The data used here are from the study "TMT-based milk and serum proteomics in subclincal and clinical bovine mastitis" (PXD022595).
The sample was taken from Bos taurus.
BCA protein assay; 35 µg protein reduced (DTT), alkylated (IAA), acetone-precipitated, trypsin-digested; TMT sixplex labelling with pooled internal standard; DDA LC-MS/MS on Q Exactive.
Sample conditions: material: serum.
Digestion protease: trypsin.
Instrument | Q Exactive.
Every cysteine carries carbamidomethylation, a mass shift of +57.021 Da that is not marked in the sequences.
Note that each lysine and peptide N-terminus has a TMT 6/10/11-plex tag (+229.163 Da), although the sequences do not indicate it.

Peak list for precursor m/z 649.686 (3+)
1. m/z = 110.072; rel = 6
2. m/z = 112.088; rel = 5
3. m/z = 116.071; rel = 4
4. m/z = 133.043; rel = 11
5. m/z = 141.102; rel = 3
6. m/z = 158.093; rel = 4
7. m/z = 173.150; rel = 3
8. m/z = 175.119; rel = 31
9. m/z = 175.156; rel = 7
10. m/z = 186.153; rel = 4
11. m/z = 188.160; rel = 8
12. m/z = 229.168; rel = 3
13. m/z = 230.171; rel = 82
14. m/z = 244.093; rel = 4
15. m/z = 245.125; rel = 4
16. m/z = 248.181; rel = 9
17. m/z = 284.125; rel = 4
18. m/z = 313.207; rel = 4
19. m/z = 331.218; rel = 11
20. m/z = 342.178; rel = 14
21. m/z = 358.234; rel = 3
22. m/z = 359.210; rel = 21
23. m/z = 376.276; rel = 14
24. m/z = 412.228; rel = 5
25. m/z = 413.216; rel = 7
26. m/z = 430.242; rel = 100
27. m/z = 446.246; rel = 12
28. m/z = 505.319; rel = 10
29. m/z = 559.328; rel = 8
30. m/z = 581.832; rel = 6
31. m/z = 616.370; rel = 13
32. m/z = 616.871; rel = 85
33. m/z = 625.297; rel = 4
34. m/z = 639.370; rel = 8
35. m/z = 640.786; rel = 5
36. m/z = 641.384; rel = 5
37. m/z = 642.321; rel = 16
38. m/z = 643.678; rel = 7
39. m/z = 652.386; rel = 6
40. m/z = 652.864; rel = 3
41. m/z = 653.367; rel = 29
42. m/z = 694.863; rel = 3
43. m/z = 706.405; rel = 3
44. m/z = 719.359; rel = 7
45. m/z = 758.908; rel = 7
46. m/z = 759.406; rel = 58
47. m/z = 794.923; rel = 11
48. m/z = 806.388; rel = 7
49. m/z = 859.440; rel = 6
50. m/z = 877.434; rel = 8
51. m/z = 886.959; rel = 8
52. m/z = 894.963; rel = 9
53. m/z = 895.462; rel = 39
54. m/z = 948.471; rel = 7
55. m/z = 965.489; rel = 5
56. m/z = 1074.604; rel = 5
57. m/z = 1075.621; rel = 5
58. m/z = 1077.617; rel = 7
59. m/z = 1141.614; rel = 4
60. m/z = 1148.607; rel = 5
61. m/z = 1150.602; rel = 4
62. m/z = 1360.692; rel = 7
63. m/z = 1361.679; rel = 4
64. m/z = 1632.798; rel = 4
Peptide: ESLCSAAKPDAPSR - 99%
Modifications: only the fixed ones; Elemental formula: C76[13C]8H141N21[15N]2O27S; Calculated mass: 1946.0297 Da; Cleavages seen: 11 of 13; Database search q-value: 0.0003
Explained peaks:
Imm-R-NH3: 112.088
Imm-C(cam): 133.043
y1-NH3: 158.093
y1: 175.119
whole tag: 230.171
y2-NH3: 245.125
internal PDA: 284.125
a1: 331.218
y3-NH3: 342.178
b1: 359.210
y4-H2O: 412.228
y4-NH3: 413.216
y4: 430.242
b2: 446.246
b3: 559.328
y6-NH3: 625.297
internal AKPD: 641.384
y6: 642.321
p-H2O 3+: 643.678
b8 2+: 653.367
y11 2+: 694.863
b4: 719.359
b10 2+: 759.406
b11 2+: 794.923
b5: 806.388
b6: 877.434
b13 2+: 886.959
b7: 948.471